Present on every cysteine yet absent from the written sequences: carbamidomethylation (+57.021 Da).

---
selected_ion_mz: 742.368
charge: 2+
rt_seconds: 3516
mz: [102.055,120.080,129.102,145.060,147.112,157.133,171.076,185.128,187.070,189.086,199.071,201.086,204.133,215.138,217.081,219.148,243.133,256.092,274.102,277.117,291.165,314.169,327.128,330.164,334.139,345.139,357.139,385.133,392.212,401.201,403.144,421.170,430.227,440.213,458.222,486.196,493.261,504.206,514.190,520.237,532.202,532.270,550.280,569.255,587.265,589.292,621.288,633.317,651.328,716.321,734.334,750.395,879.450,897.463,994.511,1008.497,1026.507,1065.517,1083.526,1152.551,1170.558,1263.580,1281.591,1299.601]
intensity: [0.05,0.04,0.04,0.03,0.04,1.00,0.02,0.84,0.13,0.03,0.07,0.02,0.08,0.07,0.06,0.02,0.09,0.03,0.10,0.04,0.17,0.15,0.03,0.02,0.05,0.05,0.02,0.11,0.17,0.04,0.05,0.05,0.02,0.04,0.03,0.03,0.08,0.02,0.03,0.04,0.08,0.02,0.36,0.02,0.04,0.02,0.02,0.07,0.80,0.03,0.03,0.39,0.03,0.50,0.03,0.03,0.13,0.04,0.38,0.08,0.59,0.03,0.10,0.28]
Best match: ALESGEFVTGTTSGK 99%
Mods: none
Theoretical neutral mass: 1482.7202 Da
Stretches of unproven order: A1-L2
Fragment annotation:
102.055,imm(E)
120.080,imm(F)
129.102,y1-H2O
145.060,SG internal
147.112,y1
157.133,a2
171.076,TS-H2O internal
185.128,b2
187.070,GE internal
189.086,TS internal
199.071,ES-H2O internal
204.133,y2
215.138,LE-CO internal
217.081,ES internal
243.133,LE internal
256.092,ESG-H2O internal
274.102,ESG internal
277.117,EF internal
291.165,y3
314.169,b3
330.164,LES internal
334.139,GEF internal
392.212,y4
401.201,b4
403.144,ESGE internal
421.170,SGEF internal
430.227,a5
440.213,b5-H2O
458.222,b5
493.261,y5
532.270,y6-H2O
550.280,y6
569.255,b6-H2O
587.265,b6
633.317,y7-H2O
651.328,y7
716.321,b7-H2O
734.334,b7
750.395,y8
879.450,y9-H2O
897.463,y9
1008.497,y10-H2O
1026.507,y10
1065.517,y11-H2O
1083.526,y11
1152.551,y12-H2O
1170.558,y12
1281.591,y13-H2O
1299.601,y13

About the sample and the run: Proteolytic enzyme: trypsin. Spectra from Q Exactive HF.